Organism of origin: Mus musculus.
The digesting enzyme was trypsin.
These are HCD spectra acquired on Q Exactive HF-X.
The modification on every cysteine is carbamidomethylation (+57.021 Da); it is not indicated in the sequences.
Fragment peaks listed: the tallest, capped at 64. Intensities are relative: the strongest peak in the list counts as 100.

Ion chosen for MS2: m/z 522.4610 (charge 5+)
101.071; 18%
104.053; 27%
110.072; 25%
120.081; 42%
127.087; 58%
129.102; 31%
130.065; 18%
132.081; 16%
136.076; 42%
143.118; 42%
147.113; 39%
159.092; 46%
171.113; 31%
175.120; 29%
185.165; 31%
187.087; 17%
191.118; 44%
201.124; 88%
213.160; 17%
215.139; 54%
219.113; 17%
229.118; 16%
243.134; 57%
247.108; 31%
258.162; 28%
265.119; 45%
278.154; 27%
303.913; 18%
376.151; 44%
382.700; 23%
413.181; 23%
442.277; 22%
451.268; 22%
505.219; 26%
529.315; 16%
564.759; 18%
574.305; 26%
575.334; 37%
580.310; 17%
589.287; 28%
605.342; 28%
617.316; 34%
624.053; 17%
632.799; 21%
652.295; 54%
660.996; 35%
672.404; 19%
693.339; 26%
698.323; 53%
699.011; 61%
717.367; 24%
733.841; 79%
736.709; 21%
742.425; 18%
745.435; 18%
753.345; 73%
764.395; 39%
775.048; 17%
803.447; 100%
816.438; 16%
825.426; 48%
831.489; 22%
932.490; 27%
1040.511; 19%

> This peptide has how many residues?
It contains 21 residues.

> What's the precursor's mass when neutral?
In daltons, 2607.269, from (m/z − 1.00728) × 5.

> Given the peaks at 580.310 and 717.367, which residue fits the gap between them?
The gap amounts to 137.057; the matching residue is histidine (H) at residue mass 137.059.

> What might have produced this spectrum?
1. VWDLNMEGRPVETHQVHEYLR [0.99]

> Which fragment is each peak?
ion	m/z
immonium Q	101.071
immonium M	104.053
immonium H	110.072
immonium Y	136.076
immonium W	159.092
y1	175.120
a2	258.162
y3	451.268
y14 3+	574.305
y4	580.310
y15 3+	617.316
y16 3+	660.996
y17 3+	699.011
y5	717.367
y18 3+	736.709
y19 3+	775.048
y6	816.438

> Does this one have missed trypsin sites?
Missed cleavages: none.

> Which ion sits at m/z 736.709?
m/z 736.709: y18 3+, the last 18 residues (LNMEGRPVETHQVHEYLR), charge 3+.

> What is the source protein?
Serine/threonine-protein phosphatase 2A 55 kDa regulatory subunit B delta isoform (Ppp2r2d, Q925E7), residues 316 to 336.

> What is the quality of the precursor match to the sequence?
Expected m/z 522.4603; deviation +1.3 ppm.